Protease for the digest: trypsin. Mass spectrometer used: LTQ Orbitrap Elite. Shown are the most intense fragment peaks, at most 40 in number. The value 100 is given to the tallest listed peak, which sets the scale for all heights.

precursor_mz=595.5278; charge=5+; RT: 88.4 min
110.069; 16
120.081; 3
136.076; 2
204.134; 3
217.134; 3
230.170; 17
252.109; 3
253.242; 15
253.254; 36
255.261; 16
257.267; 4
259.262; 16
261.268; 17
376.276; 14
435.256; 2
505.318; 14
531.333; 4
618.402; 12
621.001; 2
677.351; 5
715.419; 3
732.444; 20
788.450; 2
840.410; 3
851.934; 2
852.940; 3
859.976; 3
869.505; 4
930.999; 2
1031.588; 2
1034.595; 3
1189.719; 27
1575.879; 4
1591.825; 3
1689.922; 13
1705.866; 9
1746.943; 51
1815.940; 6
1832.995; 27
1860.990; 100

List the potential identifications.
(+229.16)-DK(+229.16)K(+229.16)EEEEGGGNPFHNLEK(+229.16)
Confidence in the match: 0.99
Other candidates: n/a

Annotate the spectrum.
y1 +K(+229.16)	376.28
y2 +E	505.32
y3 +L	618.40
y4 +N	732.44
y5 +H	869.51
y5^2	435.26
b7	1575.88
b7^2	788.45
b9 +GG	1689.92
b10 +G	1746.94
b11 +N	1860.99
b11^2	931.00
b11^3	621.00
y4-NH3	715.42
a11	1833.00
internal HN	252.11
Imm-F	120.08
tag ion	230.17

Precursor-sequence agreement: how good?
Compared with the calculated m/z (595.5276), the error amounts to +0.4 ppm.